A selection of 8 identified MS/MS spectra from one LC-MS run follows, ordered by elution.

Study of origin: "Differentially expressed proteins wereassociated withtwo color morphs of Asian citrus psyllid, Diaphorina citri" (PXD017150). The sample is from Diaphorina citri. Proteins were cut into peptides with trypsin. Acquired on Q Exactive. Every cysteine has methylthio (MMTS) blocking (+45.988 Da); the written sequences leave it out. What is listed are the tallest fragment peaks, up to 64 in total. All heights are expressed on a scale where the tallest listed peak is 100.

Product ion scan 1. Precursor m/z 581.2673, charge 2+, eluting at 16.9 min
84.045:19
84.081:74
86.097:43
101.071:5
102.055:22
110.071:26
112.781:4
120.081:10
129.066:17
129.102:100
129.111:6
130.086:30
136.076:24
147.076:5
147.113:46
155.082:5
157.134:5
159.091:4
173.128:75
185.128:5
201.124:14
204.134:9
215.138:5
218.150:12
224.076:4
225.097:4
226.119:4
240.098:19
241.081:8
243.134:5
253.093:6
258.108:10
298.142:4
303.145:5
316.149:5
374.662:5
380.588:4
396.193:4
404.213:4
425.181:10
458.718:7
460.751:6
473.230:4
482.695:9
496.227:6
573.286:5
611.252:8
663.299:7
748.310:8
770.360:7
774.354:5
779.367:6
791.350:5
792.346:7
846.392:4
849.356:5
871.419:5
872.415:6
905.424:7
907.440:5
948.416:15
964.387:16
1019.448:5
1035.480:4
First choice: EQLEEEAEGK
Reliability: very high
Alternatives: -
Modifications: none
Formula: C47H76N12O22
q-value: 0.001
Stretches of unproven order: E1-Q2, L3-E6, A7-E8
Peak annotations:
E-18 immonium: 84.05
K-17 immonium: 84.08
L/I immonium: 86.10
Q immonium: 101.07
a1: 102.06
y1-18: 129.10
y1-17: 130.09
y1: 147.11
y2: 204.13
b2-18: 240.10
b2-17: 241.08
b2: 258.11
y3-17: 316.15
y4: 404.21

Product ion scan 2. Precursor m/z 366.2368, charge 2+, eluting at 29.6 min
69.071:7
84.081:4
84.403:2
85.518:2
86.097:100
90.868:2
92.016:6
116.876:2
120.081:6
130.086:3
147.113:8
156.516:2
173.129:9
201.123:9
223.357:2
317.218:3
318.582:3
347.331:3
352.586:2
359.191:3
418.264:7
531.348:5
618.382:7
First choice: ISITGLK
Reliability: very high
Alternatives: -
Modifications: none
Formula: C33H62N8O10
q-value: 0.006
Stretches of unproven order: G5-L6
Peak annotations:
K-17 immonium: 84.08
L/I immonium: 86.10
y1-17: 130.09
y1: 147.11
a2: 173.13
b2: 201.12
y3: 317.22
int SITG: 359.19
y4: 418.26
y5: 531.35
y6: 618.38

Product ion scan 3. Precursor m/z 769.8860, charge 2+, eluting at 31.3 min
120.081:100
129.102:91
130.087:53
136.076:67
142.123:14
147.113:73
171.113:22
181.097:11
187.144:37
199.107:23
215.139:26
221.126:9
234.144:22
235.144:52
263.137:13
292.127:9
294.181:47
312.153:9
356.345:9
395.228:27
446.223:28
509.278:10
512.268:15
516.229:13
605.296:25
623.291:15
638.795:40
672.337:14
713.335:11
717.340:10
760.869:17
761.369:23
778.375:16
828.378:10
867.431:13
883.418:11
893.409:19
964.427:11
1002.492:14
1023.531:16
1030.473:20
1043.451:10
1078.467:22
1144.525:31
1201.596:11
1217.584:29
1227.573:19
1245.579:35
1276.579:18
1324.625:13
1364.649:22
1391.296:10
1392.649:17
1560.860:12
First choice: LTDADRPNFNTFK
Reliability: very high
Alternatives: -
Modifications: none
Formula: C68H103N19O22
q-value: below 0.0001
Stretches of unproven order: A4-D5, P7-N8
Peak annotations:
F immonium: 120.08
y1-18: 129.10
y1-17: 130.09
y1: 147.11
a2: 187.14
b2: 215.14
y2: 294.18
b3-18: 312.15
y3: 395.23
y4: 509.28
y8^2+: 512.27
b5: 516.23
y10^2+: 605.30
b11^2+: 623.29
b6: 672.34
y12^2+: 713.34
prec-18^2+: 760.87
prec-17^2+: 761.37
y7: 867.43
b8: 883.42
y8: 1023.53
b10: 1144.53
a11: 1217.58
b11-18: 1227.57
b11: 1245.58
y11: 1324.63
a12: 1364.65
b12: 1392.65

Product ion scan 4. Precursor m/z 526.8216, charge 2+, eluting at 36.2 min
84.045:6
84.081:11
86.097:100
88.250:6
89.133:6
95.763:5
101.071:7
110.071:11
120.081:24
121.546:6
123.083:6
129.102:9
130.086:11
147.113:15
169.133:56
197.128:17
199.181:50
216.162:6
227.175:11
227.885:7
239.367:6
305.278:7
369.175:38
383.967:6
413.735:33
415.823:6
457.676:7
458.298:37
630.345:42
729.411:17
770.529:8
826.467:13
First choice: LIPVGDPTLK
Reliability: very high
Alternatives: -
Modifications: none
Formula: C49H85N11O14
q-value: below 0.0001
Stretches of unproven order: G5-D6, P7-L9
Peak annotations:
K-17 immonium: 84.08
L/I immonium: 86.10
y1-18: 129.10
y1-17: 130.09
y1: 147.11
int PV-28: 169.13
int PV: 197.13
a2: 199.18
b2: 227.18
int PVGD: 369.18
y8^2+: 413.74
y4: 458.30
y6: 630.35
y7: 729.41
y8: 826.47

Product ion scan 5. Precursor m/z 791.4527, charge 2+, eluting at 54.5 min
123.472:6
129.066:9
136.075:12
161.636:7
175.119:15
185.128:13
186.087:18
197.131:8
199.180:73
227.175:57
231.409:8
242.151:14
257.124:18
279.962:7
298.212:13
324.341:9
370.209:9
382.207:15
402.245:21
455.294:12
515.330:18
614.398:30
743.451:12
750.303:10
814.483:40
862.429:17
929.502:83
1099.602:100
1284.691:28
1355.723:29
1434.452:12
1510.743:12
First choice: ILAGQGIDAEVINLR
Reliability: very high
Alternatives: -
Modifications: none
Formula: C69H120N20O22
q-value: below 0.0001
Stretches of unproven order: G4-Q5, G6-I7, A9-E10, N13-L14
Peak annotations:
int AG: 129.07
y1: 175.12
int LA: 185.13
int GQ: 186.09
a2: 199.18
b2: 227.18
int LAG: 242.15
int AGQ: 257.12
b3: 298.21
int LAGQ: 370.21
y3: 402.25
y4: 515.33
y5: 614.40
y7: 814.48
y8: 929.50
y10: 1099.60
y12: 1284.69
y13: 1355.72

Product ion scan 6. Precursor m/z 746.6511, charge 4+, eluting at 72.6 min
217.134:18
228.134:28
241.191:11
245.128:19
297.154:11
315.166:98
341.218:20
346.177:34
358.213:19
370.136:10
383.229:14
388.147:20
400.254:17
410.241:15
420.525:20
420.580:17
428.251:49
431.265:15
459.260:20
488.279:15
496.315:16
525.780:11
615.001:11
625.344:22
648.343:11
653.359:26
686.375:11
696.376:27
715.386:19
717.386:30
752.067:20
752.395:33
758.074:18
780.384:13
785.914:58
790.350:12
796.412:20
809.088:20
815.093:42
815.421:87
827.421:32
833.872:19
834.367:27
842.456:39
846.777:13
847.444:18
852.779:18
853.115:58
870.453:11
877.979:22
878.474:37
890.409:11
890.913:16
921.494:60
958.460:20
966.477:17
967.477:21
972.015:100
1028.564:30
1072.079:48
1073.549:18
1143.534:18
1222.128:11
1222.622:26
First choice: SLNLLGDQSLTSALHQAAIYPFRPGSAR
Reliability: high
Alternatives: -
Modifications: none
Formula: C132H211N39O40
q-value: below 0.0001
Stretches of unproven order: S1-N3, G6-Q8, A17-I19, Y20-R28
Peak annotations:
int PF-28: 217.13
int LN: 228.13
int PF: 245.13
b3-18: 297.15
b3: 315.17
int LNL: 341.22
int GDQS: 388.15
a4: 400.25
b4-18: 410.24
b4: 428.25
y9^2+: 525.78
y6-18: 625.34
y18^3+: 648.34
y12^2+: 653.36
y13^2+: 717.39
y14^2+: 785.91
y23^3+: 815.09
y23^3+ 13C: 815.42
y15^2+: 842.46
y24^3+: 852.78
y8-17: 870.45
y16^2+: 877.98
y16^2+ 13C: 878.47
y17^2+: 921.49
y18^2+: 972.02
y19^2+: 1028.56
y20^2+: 1072.08
y23^2+: 1222.13
y23^2+ 13C: 1222.62

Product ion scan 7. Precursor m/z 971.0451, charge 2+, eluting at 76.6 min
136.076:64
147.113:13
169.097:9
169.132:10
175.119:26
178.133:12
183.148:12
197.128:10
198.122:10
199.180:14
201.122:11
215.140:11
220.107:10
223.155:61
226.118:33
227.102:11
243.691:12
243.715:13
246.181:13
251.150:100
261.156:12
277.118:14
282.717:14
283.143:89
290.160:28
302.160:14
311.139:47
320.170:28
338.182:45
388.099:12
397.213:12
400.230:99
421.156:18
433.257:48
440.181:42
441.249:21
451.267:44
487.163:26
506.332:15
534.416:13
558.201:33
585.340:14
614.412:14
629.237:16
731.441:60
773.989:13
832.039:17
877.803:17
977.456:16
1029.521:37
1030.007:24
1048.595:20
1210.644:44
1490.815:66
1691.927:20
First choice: HLSLPAISEVYPQLFVK
Reliability: high
Alternatives: -
Modifications: none
Formula: C93H145N21O24
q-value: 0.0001
Stretches of unproven order: H1-L2, P5-Y11, P12-Q13, L14-F15
Peak annotations:
Y immonium: 136.08
y1: 147.11
a2: 223.16
y2: 246.18
b2: 251.15
b3-18: 320.17
b3: 338.18
b4-18: 433.26
b4: 451.27
y4: 506.33
int PQLFV: 585.34
y6: 731.44
b11: 1210.64
y13: 1490.82

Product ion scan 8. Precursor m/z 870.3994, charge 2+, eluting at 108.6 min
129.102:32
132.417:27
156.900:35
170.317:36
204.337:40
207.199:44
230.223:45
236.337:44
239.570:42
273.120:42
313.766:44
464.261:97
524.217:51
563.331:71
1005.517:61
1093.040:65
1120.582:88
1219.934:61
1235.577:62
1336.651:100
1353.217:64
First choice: MSGGATDDDEVVVAAFR
Reliability: high
Alternatives: -
Modifications: none
Formula: C72H114N20O28S
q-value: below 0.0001
Stretches of unproven order: M1-A5, D9-V12, A14-R17
Peak annotations:
int SGGA: 273.12
y4: 464.26
y5: 563.33
y9: 1005.52
y10: 1120.58
y11: 1235.58
y12: 1336.65